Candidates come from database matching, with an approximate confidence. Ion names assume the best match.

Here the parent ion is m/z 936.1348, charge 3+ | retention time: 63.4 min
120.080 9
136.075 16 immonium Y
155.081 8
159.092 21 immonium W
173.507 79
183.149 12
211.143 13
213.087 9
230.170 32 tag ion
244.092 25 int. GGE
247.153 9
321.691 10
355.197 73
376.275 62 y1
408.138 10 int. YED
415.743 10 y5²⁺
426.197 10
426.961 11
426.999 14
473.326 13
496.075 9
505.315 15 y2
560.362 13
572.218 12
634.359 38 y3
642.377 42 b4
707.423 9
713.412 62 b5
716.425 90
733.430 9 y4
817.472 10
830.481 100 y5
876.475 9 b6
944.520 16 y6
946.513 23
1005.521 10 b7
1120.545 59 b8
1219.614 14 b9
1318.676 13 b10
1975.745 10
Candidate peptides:
#1 [TMT6plex]-ANNIAYEDVVGGEDWNPVEEK[TMT6plex] - 99%
Mods: a TMT 6/10/11-plex tag on the N-terminus and a TMT 6/10/11-plex tag on K21
Molecular formula: C118[13C]8H190N28[15N]2O42
Precursor error: -1.3 ppm
Explained intensity: 56%
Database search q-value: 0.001
Protein: Secretogranin-2 (SCG2, P13521)
Neutral mass: 2805.383 Da
Stretches of unproven order: A1-I4, G11-W15

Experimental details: Sample species: Homo sapiens. Protein digestion was performed with trypsin. Instrument used: LTQ Orbitrap. Fragmentation used: HCD.